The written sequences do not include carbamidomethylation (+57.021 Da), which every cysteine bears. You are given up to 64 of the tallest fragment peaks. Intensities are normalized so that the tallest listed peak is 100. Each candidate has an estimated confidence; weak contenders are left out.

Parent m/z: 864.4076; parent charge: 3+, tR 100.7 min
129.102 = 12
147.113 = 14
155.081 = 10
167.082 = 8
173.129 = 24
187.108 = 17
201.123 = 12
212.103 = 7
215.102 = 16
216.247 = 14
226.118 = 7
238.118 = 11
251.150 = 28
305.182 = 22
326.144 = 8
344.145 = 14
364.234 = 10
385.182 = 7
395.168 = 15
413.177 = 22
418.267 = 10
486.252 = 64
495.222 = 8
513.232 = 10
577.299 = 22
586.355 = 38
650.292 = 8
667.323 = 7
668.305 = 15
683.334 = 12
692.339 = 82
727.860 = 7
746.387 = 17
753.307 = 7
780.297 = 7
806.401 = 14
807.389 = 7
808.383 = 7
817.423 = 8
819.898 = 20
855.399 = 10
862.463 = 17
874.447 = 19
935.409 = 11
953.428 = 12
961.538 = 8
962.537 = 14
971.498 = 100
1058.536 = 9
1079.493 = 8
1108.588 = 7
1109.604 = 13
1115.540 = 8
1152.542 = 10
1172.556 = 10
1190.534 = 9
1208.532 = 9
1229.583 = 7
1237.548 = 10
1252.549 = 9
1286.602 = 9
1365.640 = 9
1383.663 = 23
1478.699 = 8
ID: SISSSSFGAEPSAPGGGGSPGACPALGTK
Posterior probability: 0.99
Modifications: only the fixed ones
Monoisotopic mass: 2590.1969 Da
Mass error: +1.6 ppm
Matched intensity: 64%
Source protein: Reticulon-3 (RTN3, O95197)
Species: Homo sapiens
Residues whose order the peaks leave open: S1-I2, S4-E10, P11-S12, P24-A25, G27-T28
Assignments: y1-H2O 129.102, y1 147.113, internal-PG 155.081, a2 173.129, b2 201.123, internal-PGG 212.103, internal-APG 226.118, y3 305.182, internal-PGGGG 326.144, internal-PGGGGS 413.177, y4 418.267, y10^2 486.252, y6 586.355, y16-H2O^2 683.334, y16^2 692.339, y17^2 727.860, y7 746.387, y8 817.423, y19^2 819.898, y9 874.447, b10-H2O 935.409, b10 953.428, y10 971.498, y11 1058.536, y12 1115.540, y26^2 1152.542, y13 1172.556, b13-H2O 1190.534, b13 1208.532, y14 1229.583, y15 1286.602, y16-H2O 1365.640, y16 1383.663

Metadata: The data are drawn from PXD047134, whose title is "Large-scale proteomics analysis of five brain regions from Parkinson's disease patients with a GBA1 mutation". Sampled organism(s): Homo sapiens. The sample was digested using trypsin. Acquisition: HCD on Q Exactive HF.